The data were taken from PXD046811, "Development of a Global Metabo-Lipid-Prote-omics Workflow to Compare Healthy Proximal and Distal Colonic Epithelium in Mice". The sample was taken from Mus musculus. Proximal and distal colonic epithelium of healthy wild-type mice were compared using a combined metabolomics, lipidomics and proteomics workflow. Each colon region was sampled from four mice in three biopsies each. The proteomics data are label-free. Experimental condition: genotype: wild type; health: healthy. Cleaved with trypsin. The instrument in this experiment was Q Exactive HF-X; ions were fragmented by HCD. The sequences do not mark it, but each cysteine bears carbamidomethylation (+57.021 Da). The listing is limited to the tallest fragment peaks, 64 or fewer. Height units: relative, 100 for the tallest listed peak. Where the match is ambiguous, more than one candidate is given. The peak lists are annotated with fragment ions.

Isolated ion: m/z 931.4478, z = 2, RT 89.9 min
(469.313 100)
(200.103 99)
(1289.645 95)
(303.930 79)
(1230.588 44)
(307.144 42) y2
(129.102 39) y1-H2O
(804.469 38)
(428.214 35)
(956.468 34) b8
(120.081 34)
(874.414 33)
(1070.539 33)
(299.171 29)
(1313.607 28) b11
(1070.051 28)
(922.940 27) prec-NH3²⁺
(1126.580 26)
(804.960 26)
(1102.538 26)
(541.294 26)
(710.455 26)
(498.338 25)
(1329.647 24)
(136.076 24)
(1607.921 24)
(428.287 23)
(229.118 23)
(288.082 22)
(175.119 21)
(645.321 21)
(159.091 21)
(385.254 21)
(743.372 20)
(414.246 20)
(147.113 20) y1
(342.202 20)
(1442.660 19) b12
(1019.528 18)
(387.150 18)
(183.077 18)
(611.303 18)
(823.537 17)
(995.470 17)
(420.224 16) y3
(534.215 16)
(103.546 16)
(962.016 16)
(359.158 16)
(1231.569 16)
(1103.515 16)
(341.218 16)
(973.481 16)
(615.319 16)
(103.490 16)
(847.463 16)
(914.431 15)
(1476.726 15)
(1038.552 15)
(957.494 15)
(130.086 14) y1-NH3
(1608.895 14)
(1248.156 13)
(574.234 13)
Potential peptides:
  LRDEELAELEDELCK (0.90)
Modifications: only the fixed ones; Elemental formula: C77H128N20O31S; Intensity explained: 14%; Bonds covered: 5 of 14; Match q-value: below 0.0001; Organism: Mus musculus
Likely also present: DDGVFVQEVMQNSPAAR, charge 2, m/z 931.94; its peaks: y1 175.12, b3 288.08, b4 387.15, y4 414.25, b5 534.22, y6 615.32, y8 874.41, y9 973.48, y11 1230.59, y13 1476.73